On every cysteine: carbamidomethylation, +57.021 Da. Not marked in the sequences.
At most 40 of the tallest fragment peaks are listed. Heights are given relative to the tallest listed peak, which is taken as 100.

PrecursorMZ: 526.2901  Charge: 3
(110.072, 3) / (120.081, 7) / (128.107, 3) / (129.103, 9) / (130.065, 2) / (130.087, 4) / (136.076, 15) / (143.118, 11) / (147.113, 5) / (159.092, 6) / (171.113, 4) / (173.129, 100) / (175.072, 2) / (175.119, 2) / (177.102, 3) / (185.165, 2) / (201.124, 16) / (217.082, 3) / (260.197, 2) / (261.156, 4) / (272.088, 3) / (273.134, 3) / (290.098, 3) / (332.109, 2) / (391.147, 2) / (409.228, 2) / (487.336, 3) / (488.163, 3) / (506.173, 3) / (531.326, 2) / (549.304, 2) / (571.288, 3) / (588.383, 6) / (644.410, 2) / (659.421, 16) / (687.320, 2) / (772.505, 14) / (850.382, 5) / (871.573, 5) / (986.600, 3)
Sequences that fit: {"SLSSDTDVIATALRK": "high, 99%"}
Formula: C66H117N19O25
Theoretical neutral mass: 1575.8468 Da
Share of listed intensity explained: 68%
Bonds covered: 8 of 14
Observed mass: 1575.848 Da
Termini: one end was not made by the enzyme
Stretches of unproven order: S1-L2, S3-T6, A12-R14
Peak labels: y_1-18 129.103, y_1-17 130.087, y_1 147.113, a_2 173.129, SS internal 175.072, b_2 201.124, DT internal 217.082, SSD-18 internal 272.088, SSD internal 290.098, DTD internal 332.109, SSDT internal 391.147, y_4 487.336, y_5 588.383, y_6 659.421, y_7 772.505, y_8 871.573, y_9 986.600

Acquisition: Cleavage enzyme: trypsin. Analysis was carried out on Q Exactive.